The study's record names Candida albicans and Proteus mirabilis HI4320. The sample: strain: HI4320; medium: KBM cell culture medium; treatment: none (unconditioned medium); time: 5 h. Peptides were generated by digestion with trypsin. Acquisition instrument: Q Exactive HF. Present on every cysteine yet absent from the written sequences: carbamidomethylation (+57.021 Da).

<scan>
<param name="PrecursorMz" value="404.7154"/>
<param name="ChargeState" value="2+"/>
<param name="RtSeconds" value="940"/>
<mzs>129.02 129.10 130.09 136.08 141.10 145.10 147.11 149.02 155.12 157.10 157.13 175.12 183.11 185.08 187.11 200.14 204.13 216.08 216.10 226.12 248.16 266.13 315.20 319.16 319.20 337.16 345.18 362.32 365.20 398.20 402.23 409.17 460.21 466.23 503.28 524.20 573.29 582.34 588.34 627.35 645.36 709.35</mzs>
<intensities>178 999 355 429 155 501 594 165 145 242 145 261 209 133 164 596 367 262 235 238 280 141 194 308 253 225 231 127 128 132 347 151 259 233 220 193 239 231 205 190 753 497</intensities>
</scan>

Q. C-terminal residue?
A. The residue is lysine (K).

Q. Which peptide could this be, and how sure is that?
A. VGSVM[Oxidation]ATK
Probability: 99%

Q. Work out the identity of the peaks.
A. a2 129.10 | y1-NH3 130.09 | y1 147.11 | b2 157.10 | b3-H2O 226.12 | y2 248.16 | y3 319.20 | y4-CH4SO 402.23 | y4 466.23 | y6-CH4SO 588.34 | y7-CH4SO 645.36 | y7 709.35

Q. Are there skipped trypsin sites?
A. None were missed.

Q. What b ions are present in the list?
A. b2.

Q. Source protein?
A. Nucleoside permease (nupC, B4EZR1, Proteus mirabilis), residues 303 to 310.